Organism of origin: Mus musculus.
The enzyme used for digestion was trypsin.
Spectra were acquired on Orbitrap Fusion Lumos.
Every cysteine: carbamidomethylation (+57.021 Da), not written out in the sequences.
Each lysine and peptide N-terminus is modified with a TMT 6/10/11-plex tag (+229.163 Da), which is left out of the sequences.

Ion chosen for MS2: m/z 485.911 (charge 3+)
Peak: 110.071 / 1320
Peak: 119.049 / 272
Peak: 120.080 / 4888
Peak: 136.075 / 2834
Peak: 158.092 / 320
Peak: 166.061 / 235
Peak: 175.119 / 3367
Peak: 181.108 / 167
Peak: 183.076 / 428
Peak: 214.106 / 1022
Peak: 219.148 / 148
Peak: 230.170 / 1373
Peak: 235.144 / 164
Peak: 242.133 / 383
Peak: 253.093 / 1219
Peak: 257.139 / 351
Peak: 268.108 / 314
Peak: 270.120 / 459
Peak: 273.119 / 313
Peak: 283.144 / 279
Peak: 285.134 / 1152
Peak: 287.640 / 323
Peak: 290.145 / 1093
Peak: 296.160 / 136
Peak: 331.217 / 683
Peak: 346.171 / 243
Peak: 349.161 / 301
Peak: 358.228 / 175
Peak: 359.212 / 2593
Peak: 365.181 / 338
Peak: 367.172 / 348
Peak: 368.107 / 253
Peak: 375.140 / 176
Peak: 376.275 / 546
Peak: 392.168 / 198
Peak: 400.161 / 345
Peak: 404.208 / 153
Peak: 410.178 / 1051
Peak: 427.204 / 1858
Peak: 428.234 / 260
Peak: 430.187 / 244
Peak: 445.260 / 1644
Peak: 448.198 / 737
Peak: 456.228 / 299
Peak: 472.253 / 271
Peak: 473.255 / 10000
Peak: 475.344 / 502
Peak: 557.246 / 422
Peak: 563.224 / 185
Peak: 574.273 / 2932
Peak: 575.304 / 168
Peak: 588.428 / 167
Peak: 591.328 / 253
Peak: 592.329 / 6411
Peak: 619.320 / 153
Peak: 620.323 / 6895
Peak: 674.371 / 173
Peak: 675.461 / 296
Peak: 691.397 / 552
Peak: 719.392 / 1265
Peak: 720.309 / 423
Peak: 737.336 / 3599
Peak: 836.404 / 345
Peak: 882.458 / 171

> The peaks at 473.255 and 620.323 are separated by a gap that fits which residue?
The spacing of 147.068 matches phenylalanine (F), whose residue mass is 147.068.

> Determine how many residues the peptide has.
Residue count: 9.

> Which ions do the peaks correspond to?
imm. H = 110.071, imm. F = 120.080, imm. Y = 136.075, y1-NH3 = 158.092, y1 = 175.119, y3²⁺ = 214.106, whole tag = 230.170, HD internal = 253.093, FH-CO internal = 257.139, y2-NH3 = 273.119, FH internal = 285.134, y4²⁺ = 287.640, y2 = 290.145, a1 = 331.217, b1 = 359.212, FHD internal = 400.161, y3-NH3 = 410.178, y3 = 427.204, a2 = 445.260, YFH internal = 448.198, b2-NH3 = 456.228, b2 = 473.255, y4-NH3 = 557.246, YFHD internal = 563.224, y4 = 574.273, a3 = 592.329, b3 = 620.323, a4 = 691.397, b4 = 719.392, y5-NH3 = 720.309, y5 = 737.336, y6 = 836.404, b5 = 882.458

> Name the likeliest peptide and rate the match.
ENFVYFHDR
Reliability: near certain
Other contenders: none in contention